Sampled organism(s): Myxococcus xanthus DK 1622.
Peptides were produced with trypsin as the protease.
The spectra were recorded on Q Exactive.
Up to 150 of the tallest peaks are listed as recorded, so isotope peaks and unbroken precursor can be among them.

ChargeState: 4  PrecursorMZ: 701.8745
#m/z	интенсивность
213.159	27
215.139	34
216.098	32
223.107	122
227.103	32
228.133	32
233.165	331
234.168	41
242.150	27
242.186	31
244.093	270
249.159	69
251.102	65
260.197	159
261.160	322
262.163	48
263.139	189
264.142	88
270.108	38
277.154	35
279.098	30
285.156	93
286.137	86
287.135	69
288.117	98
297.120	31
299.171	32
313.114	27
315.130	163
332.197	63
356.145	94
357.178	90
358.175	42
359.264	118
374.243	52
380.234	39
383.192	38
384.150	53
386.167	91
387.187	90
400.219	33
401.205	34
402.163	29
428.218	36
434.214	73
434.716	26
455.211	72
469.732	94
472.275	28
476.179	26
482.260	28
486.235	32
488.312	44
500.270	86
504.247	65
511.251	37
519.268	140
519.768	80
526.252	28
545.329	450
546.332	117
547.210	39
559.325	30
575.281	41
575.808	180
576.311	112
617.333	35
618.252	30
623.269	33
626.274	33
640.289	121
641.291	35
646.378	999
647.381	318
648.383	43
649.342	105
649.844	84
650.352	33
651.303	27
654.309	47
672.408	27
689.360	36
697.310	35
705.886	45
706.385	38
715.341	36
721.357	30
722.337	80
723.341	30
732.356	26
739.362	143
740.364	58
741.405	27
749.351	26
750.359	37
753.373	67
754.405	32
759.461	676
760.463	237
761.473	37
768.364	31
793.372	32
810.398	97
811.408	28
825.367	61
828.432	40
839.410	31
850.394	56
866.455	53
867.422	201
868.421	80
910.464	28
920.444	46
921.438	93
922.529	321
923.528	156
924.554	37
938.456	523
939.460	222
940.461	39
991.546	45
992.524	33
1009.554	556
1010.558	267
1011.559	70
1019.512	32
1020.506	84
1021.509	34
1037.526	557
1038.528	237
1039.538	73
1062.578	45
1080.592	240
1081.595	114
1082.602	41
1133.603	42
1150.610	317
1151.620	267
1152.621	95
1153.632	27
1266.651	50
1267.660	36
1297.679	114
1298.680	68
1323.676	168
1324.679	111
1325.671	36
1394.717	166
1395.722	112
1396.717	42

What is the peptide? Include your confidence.
LGNPEEVAGAVLFLAGDAASYITGEVLK, very high

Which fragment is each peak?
[(260.197, "y2"), (359.264, "y3"), (488.312, "y4"), (545.329, "y5"), (646.378, "y6"), (759.461, "y7"), (380.234, "y7^2+"), (922.529, "y8"), (1009.554, "y9"), (1080.592, "y10"), (1266.651, "y12"), (1323.676, "y13"), (1394.717, "y14"), (754.405, "y15^2+"), (285.156, "b3"), (511.251, "b5"), (640.289, "b6"), (739.362, "b7"), (810.398, "b8"), (867.422, "b9"), (938.456, "b10"), (1037.526, "b11"), (1150.610, "b12"), (1297.679, "b13"), (242.186, "y2-18"), (991.546, "y9-18"), (992.524, "y9-17"), (1062.578, "y10-18"), (623.269, "b6-17"), (721.357, "b7-18"), (722.337, "b7-17"), (793.372, "b8-17"), (850.394, "b9-17"), (920.444, "b10-18"), (921.438, "b10-17"), (1019.512, "b11-18"), (1020.506, "b11-17"), (910.464, "a10"), (213.159, "int VL"), (215.139, "int IT"), (223.107, "int SY-28"), (227.103, "int PE"), (228.133, "int VAG"), (233.165, "int LF-28"), (242.150, "int LAG"), (244.093, "int AGD"), (249.159, "int YI-28"), (251.102, "int SY"), (261.160, "int LF"), (270.108, "int TGE-18"), (277.154, "int YI"), (286.137, "int GEV"), (288.117, "int TGE"), (299.171, "int VAGA"), (315.130, "int AGDA"), (332.197, "int FLA"), (356.145, "int PEE"), (357.178, "int EVAG"), (374.243, "int LFL"), (387.187, "int TGEV"), (401.205, "int ITGE"), (455.211, "int PEEV"), (526.252, "int PEEVA"), (234.168, "int LF-28 isotope"), (262.163, "int LF isotope"), (546.332, "y5 isotope"), (641.291, "b6 isotope"), (647.381, "y6 isotope"), (648.383, "y6 2nd isotope"), (723.341, "b7-17 isotope"), (740.364, "b7 isotope"), (760.463, "y7 isotope"), (761.473, "y7 2nd isotope"), (811.408, "b8 isotope"), (868.421, "b9 isotope"), (923.528, "y8 isotope"), (939.460, "b10 isotope"), (940.461, "b10 2nd isotope"), (1010.558, "y9 isotope"), (1011.559, "y9 2nd isotope"), (1021.509, "b11-17 isotope"), (1038.528, "b11 isotope"), (1039.538, "b11 2nd isotope"), (1081.595, "y10 isotope"), (1082.602, "y10 2nd isotope"), (1151.620, "b12 isotope"), (1152.621, "b12 2nd isotope"), (1153.632, "b12 3rd isotope"), (1267.660, "y12 isotope"), (1298.680, "b13 isotope"), (1324.679, "y13 isotope"), (1325.671, "y13 2nd isotope"), (1395.722, "y14 isotope"), (1396.717, "y14 2nd isotope")]